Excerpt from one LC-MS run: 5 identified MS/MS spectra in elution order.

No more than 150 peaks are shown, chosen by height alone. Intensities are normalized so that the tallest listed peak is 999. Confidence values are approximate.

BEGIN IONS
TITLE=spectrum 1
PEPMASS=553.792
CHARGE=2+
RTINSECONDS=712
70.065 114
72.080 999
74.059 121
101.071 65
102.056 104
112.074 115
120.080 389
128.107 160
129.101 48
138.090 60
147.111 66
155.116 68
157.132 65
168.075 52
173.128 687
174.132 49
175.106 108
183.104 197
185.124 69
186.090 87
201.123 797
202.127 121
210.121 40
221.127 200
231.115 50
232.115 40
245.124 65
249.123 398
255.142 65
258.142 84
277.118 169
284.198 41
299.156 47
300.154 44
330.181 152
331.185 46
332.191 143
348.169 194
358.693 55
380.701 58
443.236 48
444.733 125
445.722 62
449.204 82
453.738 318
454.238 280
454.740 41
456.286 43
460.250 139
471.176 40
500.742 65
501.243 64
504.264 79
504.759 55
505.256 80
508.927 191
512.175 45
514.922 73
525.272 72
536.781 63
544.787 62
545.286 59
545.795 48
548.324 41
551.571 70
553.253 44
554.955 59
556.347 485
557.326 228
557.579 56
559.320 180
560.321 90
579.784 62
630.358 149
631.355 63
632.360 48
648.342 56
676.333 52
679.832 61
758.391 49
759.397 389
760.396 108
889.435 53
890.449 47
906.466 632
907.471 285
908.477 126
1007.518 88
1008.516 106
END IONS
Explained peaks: [(72.080, "imm(V)"), (74.059, "imm(T)"), (101.071, "imm(Q)"), (102.056, "imm(E)"), (120.080, "imm(F)"), (129.101, "y1-H2O"), (147.111, "y1"), (173.128, "a2"), (174.132, "a2 M+1"), (201.123, "b2"), (202.127, "b2 M+1"), (221.127, "int. TF-CO"), (231.115, "int. TF-H2O"), (249.123, "int. TF"), (258.142, "y2-NH3"), (277.118, "int. FE"), (300.154, "int. EAV"), (330.181, "b3-H2O"), (331.185, "b3-H2O M+1"), (332.191, "y3"), (444.733, "y8-H2O^2"), (449.204, "int. TFEA"), (453.738, "y8^2"), (454.238, "y8^2 M+1"), (454.740, "y8^2 M+2"), (460.250, "y4"), (504.264, "y9^2"), (544.787, "p-H2O^2"), (545.286, "p-H2O^2 M+1"), (559.320, "y5"), (560.321, "y5 M+1"), (630.358, "y6"), (631.355, "y6 M+1"), (632.360, "y6 M+2"), (759.397, "y7"), (760.396, "y7 M+1"), (889.435, "y8-NH3"), (906.466, "y8"), (907.471, "y8 M+1"), (908.477, "y8 M+2"), (1007.518, "y9"), (1008.516, "y9 M+1")]
Possible identities: {"VTFEAVQGQK": "99%"}
Formula: C49H79N13O16
Residues whose order the peaks leave open: G8-Q9

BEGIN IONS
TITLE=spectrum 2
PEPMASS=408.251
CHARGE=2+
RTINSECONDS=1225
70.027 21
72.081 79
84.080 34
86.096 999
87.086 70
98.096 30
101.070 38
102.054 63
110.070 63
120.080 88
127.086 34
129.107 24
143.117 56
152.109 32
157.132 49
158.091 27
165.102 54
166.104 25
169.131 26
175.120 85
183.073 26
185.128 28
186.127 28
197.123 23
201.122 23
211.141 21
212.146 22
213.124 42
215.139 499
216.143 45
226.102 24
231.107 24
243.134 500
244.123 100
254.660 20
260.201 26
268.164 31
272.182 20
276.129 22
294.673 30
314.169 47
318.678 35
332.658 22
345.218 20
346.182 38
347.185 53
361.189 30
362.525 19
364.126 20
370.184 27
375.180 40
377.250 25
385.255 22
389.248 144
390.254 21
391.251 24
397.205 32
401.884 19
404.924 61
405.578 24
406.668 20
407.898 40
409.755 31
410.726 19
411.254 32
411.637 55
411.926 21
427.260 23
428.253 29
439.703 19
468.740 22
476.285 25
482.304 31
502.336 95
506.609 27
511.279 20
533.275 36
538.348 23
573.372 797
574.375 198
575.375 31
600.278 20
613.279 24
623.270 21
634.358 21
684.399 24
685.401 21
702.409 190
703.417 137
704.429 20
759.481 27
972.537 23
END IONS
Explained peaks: [(86.096, "imm(L/I)"), (102.054, "imm(E)"), (157.132, "int. AL-CO"), (158.091, "y1-NH3"), (175.120, "y1"), (185.128, "int. AL"), (215.139, "a2"), (216.143, "a2 M+1"), (243.134, "b2"), (314.169, "b3"), (389.248, "y3"), (390.254, "y3 M+1"), (427.260, "b4"), (502.336, "y4"), (573.372, "y5"), (574.375, "y5 M+1"), (575.375, "y5 M+2"), (684.399, "y6-H2O"), (685.401, "y6-H2O M+1"), (702.409, "y6"), (703.417, "y6 M+1")]
Possible identities: {"LEALTIR": "95%"}
Formula: C36H66N10O11
Residues whose order the peaks leave open: T5-I6

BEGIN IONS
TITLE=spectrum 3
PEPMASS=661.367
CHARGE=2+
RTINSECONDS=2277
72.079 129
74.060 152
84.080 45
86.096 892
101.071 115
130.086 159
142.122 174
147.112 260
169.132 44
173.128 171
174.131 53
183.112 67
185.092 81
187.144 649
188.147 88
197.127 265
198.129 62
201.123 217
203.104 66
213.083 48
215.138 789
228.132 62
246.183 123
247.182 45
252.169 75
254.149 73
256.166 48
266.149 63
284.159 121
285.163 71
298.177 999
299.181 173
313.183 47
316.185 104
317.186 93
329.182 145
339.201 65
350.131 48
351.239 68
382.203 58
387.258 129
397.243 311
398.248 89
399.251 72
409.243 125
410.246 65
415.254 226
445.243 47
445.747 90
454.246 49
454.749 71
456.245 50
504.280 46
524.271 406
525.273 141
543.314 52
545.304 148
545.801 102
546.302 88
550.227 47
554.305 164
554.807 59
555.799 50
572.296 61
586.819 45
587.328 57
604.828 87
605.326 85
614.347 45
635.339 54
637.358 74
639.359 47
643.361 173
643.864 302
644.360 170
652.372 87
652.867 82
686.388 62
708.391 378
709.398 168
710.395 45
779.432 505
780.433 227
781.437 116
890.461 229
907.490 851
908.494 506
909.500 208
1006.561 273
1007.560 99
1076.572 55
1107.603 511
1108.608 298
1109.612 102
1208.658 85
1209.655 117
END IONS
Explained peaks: [(72.079, "imm(V)"), (74.060, "imm(T)"), (84.080, "imm(K-NH3)"), (86.096, "imm(L/I)"), (101.071, "imm(Q)"), (130.086, "y1-NH3"), (147.112, "y1"), (173.128, "int. TV-CO"), (174.131, "int. TV-CO M+1"), (183.112, "int. TV-H2O"), (185.092, "int. TT-H2O"), (187.144, "a2"), (188.147, "a2 M+1"), (197.127, "b2-H2O"), (198.129, "b2-H2O M+1"), (201.123, "int. TV"), (203.104, "int. TT"), (215.138, "b2"), (228.132, "int. VQ"), (246.183, "y2"), (256.166, "int. AAI"), (298.177, "b3-H2O"), (299.181, "b3-H2O M+1"), (316.185, "b3"), (329.182, "int. TVQ"), (387.258, "a4"), (397.243, "b4-H2O"), (398.248, "b4-H2O M+1"), (409.243, "y3"), (410.246, "y3 M+1"), (415.254, "b4"), (445.243, "y8-H2O^2"), (454.246, "y8^2"), (524.271, "y4"), (525.273, "y4 M+1"), (543.314, "b5"), (545.304, "y10-H2O^2"), (545.801, "y10-H2O^2 M+1"), (546.302, "y10-H2O^2 M+2"), (554.305, "y10^2"), (554.807, "y10^2 M+1"), (604.828, "y11^2"), (605.326, "y11^2 M+1"), (614.347, "b6"), (637.358, "y5"), (652.372, "p-H2O^2"), (708.391, "y6"), (709.398, "y6 M+1"), (710.395, "y6 M+2"), (779.432, "y7"), (780.433, "y7 M+1"), (781.437, "y7 M+2"), (890.461, "y8-NH3"), (907.490, "y8"), (908.494, "y8 M+1"), (909.500, "y8 M+2"), (1006.561, "y9"), (1007.560, "y9 M+1"), (1076.572, "b10"), (1107.603, "y10"), (1108.608, "y10 M+1"), (1109.612, "y10 M+2"), (1208.658, "y11"), (1209.655, "y11 M+1")]
Possible identities: {"ITTVQAAIDYVK": "99%"}
Formula: C60H100N14O19
Residues whose order the peaks leave open: none

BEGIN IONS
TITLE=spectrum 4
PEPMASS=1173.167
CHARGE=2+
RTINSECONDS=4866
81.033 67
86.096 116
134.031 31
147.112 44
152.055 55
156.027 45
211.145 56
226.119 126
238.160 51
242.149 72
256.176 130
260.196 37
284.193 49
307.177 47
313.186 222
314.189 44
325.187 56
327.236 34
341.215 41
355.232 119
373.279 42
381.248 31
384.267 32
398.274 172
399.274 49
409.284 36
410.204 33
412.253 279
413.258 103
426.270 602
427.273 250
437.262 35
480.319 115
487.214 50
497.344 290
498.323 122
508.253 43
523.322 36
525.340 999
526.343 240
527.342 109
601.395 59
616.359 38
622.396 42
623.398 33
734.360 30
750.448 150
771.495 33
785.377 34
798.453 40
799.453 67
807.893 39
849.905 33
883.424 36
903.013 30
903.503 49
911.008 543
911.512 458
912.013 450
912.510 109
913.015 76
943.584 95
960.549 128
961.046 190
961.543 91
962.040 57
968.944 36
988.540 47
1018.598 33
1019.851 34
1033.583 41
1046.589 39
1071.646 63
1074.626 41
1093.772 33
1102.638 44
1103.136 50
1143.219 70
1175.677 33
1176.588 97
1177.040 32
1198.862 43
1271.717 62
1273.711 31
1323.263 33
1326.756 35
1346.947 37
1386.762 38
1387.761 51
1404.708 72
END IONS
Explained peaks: [(86.096, "imm(L/I)"), (147.112, "y1"), (211.145, "int. PL"), (226.119, "int. PQ"), (242.149, "int. ALG"), (260.196, "y2"), (313.186, "b4"), (314.189, "b4 M+1"), (325.187, "int. VPQ"), (341.215, "int. AGLV"), (355.232, "int. ALGI"), (373.279, "y3"), (398.274, "a5"), (399.274, "a5 M+1"), (426.270, "b5"), (427.273, "b5 M+1"), (497.344, "a6"), (525.340, "b6"), (526.343, "b6 M+1"), (527.342, "b6 M+2"), (601.395, "y5"), (622.396, "b7"), (623.398, "b7 M+1"), (750.448, "b8"), (771.495, "y7"), (798.453, "y15^2"), (911.008, "y17^2"), (911.512, "y17^2 M+1"), (912.013, "y17^2 M+2"), (912.510, "y17^2 M+3"), (943.584, "y9"), (960.549, "y18^2"), (961.046, "y18^2 M+1"), (961.543, "y18^2 M+2"), (962.040, "y18^2 M+3"), (1071.646, "y10"), (1074.626, "b11"), (1271.717, "y12")]
Possible identities: {"AALGIVPQPLNAEQTAGLVELLK": "99%"}
Formula: C106H181N27O32
Residues whose order the peaks leave open: A1-G4, P9-N11, A12-E13, T15-A16, G17-L18, V19-E20

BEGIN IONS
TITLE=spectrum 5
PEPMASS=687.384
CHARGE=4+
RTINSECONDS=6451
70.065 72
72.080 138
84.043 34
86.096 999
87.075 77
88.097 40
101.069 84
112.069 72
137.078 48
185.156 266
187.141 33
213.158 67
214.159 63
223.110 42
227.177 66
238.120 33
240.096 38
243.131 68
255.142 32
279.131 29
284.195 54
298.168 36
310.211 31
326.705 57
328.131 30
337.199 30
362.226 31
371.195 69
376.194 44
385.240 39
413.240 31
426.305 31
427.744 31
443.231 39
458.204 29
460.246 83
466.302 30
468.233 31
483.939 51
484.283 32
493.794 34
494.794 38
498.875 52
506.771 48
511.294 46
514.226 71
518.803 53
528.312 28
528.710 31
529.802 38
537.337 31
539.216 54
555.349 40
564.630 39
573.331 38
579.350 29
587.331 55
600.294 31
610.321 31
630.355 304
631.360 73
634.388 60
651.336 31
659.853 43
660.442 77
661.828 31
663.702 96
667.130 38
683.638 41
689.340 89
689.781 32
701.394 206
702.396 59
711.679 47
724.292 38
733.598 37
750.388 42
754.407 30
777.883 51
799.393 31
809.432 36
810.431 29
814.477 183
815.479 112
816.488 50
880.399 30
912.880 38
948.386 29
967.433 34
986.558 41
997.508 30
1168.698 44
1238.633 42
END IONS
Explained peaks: [(70.065, "imm(P)"), (72.080, "imm(V)"), (84.043, "imm(E-H2O)"), (86.096, "imm(L/I)"), (101.069, "imm(Q)"), (213.158, "b2"), (243.131, "int. IE"), (284.195, "b3"), (385.240, "b4"), (443.231, "y4-NH3"), (460.246, "y4"), (537.337, "b6-H2O"), (555.349, "b6"), (573.331, "y5"), (630.355, "y6"), (631.360, "y6 M+1"), (634.388, "b7-H2O"), (701.394, "y7"), (702.396, "y7 M+1"), (814.477, "y8"), (815.479, "y8 M+1"), (816.488, "y8 M+2"), (1168.698, "y11")]
Possible identities: {"IVATLGPASNSPEVIEQLILAGLDVAR": "90%"}
Formula: C122H208N32O39
Residues whose order the peaks leave open: I1-V2, L5-G6, P7-E16, Q17-I19, D24-R27

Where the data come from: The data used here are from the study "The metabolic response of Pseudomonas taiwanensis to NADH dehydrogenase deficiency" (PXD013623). The sample analysed here came from Pseudomonas taiwanensis. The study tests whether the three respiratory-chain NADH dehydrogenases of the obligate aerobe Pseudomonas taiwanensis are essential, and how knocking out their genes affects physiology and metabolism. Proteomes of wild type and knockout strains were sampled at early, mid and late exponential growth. Cells sampled at OD600 0.5, 2.5 and after glucose depletion; proteins extracted from biomass and prepared for shotgun proteomics by a published protocol; LC-MS on an Agilent 6550 iFunnel Q-TOF. Conditions of this sample: strain: VLB120; material: cells. Proteins were cut into peptides with trypsin. The experiment used 6550 iFunnel Q-TOF LC/MS as its mass spectrometer.